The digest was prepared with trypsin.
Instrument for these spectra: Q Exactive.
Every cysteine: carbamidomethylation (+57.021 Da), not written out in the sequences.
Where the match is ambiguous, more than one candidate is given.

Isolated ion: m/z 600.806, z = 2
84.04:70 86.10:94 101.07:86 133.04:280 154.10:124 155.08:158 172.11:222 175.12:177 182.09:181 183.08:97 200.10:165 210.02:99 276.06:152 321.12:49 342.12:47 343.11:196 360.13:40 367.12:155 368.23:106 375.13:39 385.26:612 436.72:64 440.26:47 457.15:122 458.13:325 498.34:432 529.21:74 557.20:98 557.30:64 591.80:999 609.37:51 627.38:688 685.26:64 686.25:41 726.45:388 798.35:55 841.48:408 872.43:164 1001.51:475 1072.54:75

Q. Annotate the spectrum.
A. 591.80 -> prec-18^2+, 627.38 -> y5, 385.26 -> y3, 1001.51 -> y8, 498.34 -> y4, 841.48 -> y7, 726.45 -> y6, 458.13 -> b4-17, 133.04 -> C(cam) immonium, 172.11 -> a2, 343.11 -> b3-17, 182.09 -> b2-18, 175.12 -> y1, 200.10 -> b2, 276.06 -> int(CD), 457.15 -> b4-18, 368.23 -> y3-17, 557.20 -> b5-17, 183.08 -> b2-17, 86.10 -> L/I immonium, 101.07 -> a1, 1072.54 -> y9, 84.04 -> E-18 immonium, 685.26 -> b6-18, 798.35 -> b7-18, 609.37 -> y5-18, 342.12 -> b3-18, 686.25 -> b6-17, 360.13 -> b3, 375.13 -> int(CDV)

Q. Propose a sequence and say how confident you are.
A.
* QACDVELPLR	0.99

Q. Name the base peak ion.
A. At m/z 591.80 the ion is prec-18^2+, which denotes the whole peptide after loss of water.

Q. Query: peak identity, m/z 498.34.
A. For m/z 498.34, the assignment is y4: the last 4 residues (LPLR), charge 1+.

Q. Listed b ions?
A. b2 and b3.

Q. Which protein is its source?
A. PvdL (pvdL, Q9I157), residues 1681 to 1690.